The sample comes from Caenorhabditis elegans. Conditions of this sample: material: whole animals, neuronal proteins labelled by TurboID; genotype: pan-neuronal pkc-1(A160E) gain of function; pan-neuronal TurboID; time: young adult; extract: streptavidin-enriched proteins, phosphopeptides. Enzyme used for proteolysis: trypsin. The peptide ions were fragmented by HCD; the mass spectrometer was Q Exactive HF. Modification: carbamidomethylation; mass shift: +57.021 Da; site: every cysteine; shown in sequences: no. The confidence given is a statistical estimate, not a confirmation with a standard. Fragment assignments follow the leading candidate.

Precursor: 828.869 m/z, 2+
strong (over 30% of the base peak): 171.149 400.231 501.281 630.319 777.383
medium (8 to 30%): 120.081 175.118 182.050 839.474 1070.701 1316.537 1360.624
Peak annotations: 175.118 [y1]; 400.231 [y3]; 501.281 [y4]; 630.319 [y5]; 777.383 [y6]; 1360.624 [y13-98]; 171.149 [a2]; 120.081 [imm(F)]
Match: VVGGGDS(+79.97)DIFETPQR
Certainty: 90%
Alternatives: none in contention
PTMs: phosphorylation on S7; Bond coverage: 5 of 14; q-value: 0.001; Source protein: Major facilitator superfamily (MFS) profile domain-containing protein (C01B4.7, G5EDZ6); Position in protein: 12-26; Species: Caenorhabditis elegans; Neutral mass: 1655.723 Da